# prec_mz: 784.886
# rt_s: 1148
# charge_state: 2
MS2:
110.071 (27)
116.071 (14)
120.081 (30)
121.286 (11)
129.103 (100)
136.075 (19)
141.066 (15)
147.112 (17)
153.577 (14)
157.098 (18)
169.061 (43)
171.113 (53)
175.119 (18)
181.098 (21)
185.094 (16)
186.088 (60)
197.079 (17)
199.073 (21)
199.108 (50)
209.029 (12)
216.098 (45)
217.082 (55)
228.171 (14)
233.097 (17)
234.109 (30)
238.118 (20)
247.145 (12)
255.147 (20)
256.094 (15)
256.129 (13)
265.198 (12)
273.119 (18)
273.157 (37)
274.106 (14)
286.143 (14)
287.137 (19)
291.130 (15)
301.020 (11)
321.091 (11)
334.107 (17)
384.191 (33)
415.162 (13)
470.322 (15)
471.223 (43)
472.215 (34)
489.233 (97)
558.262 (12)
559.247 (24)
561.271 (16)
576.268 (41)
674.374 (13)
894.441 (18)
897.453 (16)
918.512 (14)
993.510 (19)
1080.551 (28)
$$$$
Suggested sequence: VKEGM(+15.99)VFSVSPTGQS (very strong)
Monoisotopic mass: 1567.7552 Da
Intensity explained: 42%
Protein match: Multi-ubiquitin domain-containing protein (NITMOv2_1586, A0A0K2GAN8)
Position in protein: 68-82
Species: Nitrospira moscoviensis
Observed mass: 1567.757 Da
Annotation: {"y2+": 234.109, "y3+": 291.130, "y5+": 489.233, "y6+": 576.268, "b2+": 228.171, "b5+": 561.271, "b8+": 894.441, "b9+": 993.510, "b10+": 1080.551, "y2-H2O+": 216.098, "y2-NH3+": 217.082, "y3-H2O+": 273.119, "y3-NH3+": 274.106, "y5-H2O+": 471.223, "int(PTG-H2O)": 238.118, "int(PTG)": 256.129, "int(SPT)": 286.143, "int(TGQ)": 287.137, "int(EGM(+15.99))": 334.107, "int(PTGQ)": 384.191, "Imm-F": 120.081}

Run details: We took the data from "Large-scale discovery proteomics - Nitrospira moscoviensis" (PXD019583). organism=Nitrospira moscoviensis. Recorded for this sample: strain: M-1; genome: NZ_CP011801.1; material: cells; medium: NOB mineral salts medium with nitrite; setting: membrane bioreactor, steady state; extract: membrane protein fraction (DDM solubilised). Protein digestion was performed with trypsin. The instrument was Q Exactive.